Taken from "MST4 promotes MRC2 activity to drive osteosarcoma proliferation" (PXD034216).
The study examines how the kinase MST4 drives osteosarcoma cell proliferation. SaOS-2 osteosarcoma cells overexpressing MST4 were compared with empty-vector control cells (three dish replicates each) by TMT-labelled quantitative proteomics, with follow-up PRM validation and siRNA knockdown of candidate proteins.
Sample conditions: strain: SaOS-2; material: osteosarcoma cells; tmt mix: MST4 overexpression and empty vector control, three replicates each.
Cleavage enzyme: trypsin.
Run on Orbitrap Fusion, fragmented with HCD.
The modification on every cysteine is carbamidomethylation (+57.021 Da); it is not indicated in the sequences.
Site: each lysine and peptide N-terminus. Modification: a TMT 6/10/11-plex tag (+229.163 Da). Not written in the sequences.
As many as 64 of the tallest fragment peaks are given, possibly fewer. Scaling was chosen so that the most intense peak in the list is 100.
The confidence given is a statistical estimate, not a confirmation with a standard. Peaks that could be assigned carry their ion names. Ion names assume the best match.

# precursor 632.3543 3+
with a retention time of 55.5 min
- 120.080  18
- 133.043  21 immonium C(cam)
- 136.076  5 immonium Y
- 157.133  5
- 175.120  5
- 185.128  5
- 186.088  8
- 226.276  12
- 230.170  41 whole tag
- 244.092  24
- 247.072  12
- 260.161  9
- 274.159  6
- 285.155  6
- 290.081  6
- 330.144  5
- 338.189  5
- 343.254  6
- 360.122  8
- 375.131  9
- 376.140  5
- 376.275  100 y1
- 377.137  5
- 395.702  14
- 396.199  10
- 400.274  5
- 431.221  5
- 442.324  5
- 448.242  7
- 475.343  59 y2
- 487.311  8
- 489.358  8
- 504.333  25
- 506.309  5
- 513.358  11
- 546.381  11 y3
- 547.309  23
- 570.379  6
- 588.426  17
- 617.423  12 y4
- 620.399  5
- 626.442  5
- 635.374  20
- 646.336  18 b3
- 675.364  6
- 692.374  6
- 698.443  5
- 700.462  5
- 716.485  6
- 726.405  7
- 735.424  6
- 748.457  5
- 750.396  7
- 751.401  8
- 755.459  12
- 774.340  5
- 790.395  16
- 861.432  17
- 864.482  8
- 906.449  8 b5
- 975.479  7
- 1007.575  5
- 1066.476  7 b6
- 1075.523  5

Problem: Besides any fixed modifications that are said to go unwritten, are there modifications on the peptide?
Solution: Nope.

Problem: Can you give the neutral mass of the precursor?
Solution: First m/z − 1.00728, then × 3: 1894.041 Da.

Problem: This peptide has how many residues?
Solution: 12 residues.

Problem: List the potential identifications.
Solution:
1. WTEPYCVIAAVK [99%]

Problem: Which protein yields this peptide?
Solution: Lymphocyte antigen 6K (LY6K, Q17RY6), residues 62 to 73.

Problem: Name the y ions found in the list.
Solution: y1, y2, y3 and y4.